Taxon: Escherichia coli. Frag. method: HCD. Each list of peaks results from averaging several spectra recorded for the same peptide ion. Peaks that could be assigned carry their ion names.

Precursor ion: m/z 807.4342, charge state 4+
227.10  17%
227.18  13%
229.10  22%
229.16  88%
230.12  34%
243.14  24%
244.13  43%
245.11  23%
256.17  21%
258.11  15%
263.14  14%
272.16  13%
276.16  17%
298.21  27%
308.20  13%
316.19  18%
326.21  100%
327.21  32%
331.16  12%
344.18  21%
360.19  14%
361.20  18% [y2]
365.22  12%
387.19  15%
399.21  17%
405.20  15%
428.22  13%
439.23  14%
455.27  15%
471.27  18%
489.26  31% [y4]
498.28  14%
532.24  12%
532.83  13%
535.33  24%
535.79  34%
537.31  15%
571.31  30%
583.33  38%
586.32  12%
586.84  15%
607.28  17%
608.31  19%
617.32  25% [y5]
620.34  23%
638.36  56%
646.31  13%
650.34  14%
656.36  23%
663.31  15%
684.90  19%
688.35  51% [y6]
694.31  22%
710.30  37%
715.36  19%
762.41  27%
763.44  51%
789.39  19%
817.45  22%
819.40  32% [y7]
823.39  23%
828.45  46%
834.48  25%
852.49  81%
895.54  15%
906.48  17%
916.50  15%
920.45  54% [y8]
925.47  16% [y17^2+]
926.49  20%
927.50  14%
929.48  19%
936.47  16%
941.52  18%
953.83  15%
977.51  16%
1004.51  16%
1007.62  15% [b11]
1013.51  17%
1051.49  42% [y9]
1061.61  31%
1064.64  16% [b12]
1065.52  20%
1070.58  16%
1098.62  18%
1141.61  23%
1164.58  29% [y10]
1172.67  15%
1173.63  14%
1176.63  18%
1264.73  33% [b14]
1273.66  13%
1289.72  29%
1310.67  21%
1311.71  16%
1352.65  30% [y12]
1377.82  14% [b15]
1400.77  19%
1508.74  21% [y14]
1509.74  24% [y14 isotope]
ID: IGIGIAQGLALGAELPMIGVSTLMTMAQGAWR
How sure: 90%
Lower-ranked matches: none in contention
PTMs: none
Molecular formula: C143H240N38O40S3
Calculated monoisotopic mass: 3225.7076 Da
Source protein: tRNA threonylcarbamoyladenosine biosynthesis protein TsaB (tsaB, P76256)
Order not fixed by the main ion series: I1-L11, A13-E14, P16-I18, G19-V20, S21-T22, G29-A30, W31-R32